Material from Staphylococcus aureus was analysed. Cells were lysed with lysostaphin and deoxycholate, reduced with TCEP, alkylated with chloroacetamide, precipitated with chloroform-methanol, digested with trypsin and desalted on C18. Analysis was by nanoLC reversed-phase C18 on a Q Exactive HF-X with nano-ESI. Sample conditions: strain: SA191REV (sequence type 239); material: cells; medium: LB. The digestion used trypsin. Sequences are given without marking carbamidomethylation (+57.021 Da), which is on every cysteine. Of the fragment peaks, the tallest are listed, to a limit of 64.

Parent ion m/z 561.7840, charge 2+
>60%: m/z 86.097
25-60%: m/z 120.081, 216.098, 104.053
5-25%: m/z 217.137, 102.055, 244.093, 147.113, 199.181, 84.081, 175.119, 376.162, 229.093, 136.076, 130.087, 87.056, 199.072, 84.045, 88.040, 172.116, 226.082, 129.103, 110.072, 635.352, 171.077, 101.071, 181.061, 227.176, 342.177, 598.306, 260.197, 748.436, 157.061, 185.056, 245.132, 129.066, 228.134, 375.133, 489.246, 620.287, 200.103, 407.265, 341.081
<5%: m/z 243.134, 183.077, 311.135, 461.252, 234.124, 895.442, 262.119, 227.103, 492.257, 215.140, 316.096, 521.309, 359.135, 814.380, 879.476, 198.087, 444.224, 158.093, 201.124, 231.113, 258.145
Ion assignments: 147.113 [y1], 260.197 [y2], 407.265 [y3], 521.309 [y4], 635.352 [y5], 748.436 [y6], 879.476 [y7], 244.093 [b2], 375.133 [b3], 129.103 [y1-H2O], 130.087 [y1-NH3], 226.082 [b2-H2O], 87.056 [a1], 216.098 [a2], 217.137 [internal MI-CO], 228.134 [internal IN], 229.093 [internal NN], 234.124 [internal NF-CO], 245.132 [internal MI], 262.119 [internal NF], 342.177 [internal INN], 376.162 [internal NNF], 489.246 [internal INNF], 84.045 [immonium E-H2O], 84.081 [immonium K-NH3], 86.097 [immonium L/I], 102.055 [immonium E], 104.053 [immonium M], 120.081 [immonium F]
Putative IDs:
* NEMINNFIK (almost certain)
Modifications: none; Calculated monoisotopic mass: 1121.5539 Da; Precursor error: -0.4 ppm; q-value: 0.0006; Measured neutral mass: 1121.553 Da; Stretches of unproven order: N1-E2